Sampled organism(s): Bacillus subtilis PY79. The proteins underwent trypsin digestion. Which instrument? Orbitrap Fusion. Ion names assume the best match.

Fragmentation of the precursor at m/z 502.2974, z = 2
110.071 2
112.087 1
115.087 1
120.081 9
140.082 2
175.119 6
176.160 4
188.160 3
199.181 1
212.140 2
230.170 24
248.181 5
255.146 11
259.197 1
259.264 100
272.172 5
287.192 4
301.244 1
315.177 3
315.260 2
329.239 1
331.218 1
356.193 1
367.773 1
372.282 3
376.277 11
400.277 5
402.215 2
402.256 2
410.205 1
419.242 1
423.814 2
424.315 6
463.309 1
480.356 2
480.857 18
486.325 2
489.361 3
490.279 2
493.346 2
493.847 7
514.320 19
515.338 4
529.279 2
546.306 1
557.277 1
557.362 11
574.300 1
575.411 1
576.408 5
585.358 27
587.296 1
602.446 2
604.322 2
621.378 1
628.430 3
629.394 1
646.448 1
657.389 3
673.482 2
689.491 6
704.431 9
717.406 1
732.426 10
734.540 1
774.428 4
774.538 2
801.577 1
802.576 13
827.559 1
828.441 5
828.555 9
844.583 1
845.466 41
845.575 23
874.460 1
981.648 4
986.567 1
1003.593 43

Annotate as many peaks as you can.
175.119  y1
272.172  y2
419.242  y3
490.279  y4
604.322  y5
717.406  y6
287.192  b1
400.277  b2
514.320  b3
585.358  b4
732.426  b5
255.146  y2-NH3
402.215  y3-NH3
587.296  y5-NH3
259.197  a1
372.282  a2
486.325  a3
557.362  a4
704.431  a5
1003.593  precursor
112.087  Imm-R-NH3
120.081  Imm-F
230.170  whole tag

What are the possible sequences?
[TMT6plex]-GLNAFPR
Match probability: 99%

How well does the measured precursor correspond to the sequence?
Calculation gives m/z 502.2980, hence an error of -1.1 ppm.

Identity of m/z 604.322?
m/z 604.322, ion y5, the last 5 residues (NAFPR), charge 1+.

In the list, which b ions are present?
b1, b2, b3, b4 and b5.